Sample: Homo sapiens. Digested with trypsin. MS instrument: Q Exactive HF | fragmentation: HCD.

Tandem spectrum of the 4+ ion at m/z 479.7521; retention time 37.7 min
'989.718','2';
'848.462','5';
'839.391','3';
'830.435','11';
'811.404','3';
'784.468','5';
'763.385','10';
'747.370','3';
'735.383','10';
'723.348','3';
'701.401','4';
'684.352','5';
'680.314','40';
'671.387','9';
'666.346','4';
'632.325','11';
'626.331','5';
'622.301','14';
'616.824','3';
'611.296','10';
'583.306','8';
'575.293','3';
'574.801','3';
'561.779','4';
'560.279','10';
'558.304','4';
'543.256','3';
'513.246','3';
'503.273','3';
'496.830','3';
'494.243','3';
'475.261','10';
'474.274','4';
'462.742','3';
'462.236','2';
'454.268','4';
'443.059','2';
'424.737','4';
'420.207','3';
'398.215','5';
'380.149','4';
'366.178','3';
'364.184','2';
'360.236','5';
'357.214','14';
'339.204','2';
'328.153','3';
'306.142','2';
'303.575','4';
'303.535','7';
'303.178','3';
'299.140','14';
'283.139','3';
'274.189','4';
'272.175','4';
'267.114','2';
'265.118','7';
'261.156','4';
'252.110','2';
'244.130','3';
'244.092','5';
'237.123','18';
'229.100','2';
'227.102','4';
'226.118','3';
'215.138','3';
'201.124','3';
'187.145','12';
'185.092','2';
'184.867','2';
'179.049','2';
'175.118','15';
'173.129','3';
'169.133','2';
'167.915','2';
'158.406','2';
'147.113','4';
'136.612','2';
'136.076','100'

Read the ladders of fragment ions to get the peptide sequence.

The precursor is at m/z 479.7521, its charge is 4+, and its neutral mass is 1914.979 Da.

y series, read from the C-terminus, beginning at water plus a proton (19.018):
y1 147.113: +128.095 = K
y2 261.156: +114.043 = N
y3 398.215: +137.059 = H
y4 513.246: +115.031 = D
y5 626.331: +113.085 = L/I
y6 763.385: +137.054 = H
From: last y ion; to: whole peptide (MH+); difference: 1152.60 = a gap (residues unknown)

Series: b; read from: N-terminus; start: a proton (1.007):
b2 244.130: +243.123 = maybe D + K, or R + S; order not shown
b3 357.214: +113.084 = L/I
b4 454.268: +97.054 = P
b5 583.306: +129.038 = E
b6 684.352: +101.046 = T

The complement of y 763.385 lies 469.26 from b 684.352: a gap (residues unknown)

The steps fix [243.123]LPET[469.26]HLDHNK, where a mass stands for residues that they leave open. Leu and Ile weigh the same, so both are written L.

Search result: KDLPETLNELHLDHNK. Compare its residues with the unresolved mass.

243.123 Da is KD, whose residues add up to 243.122.
469.26 Da is LNEL, whose residues add up to 469.254.
Calculated mass 1914.980 Da; observed 1914.979 Da.

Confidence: confident, 99%
Fragment matches:
- y1, 147.113
- y2, 261.156
- y3, 398.215
- y4, 513.246
- y5, 626.331
- y6, 763.385
- y9++, 560.279
- y10++, 616.824
- y14+++, 558.304
- b2, 244.130
- b3, 357.214
- b4, 454.268
- b5, 583.306
- b6, 684.352
- y12-NH3++, 723.348
- b2-H2O, 226.118
- b2-NH3, 227.102
- b3-H2O, 339.204
- b6-H2O, 666.346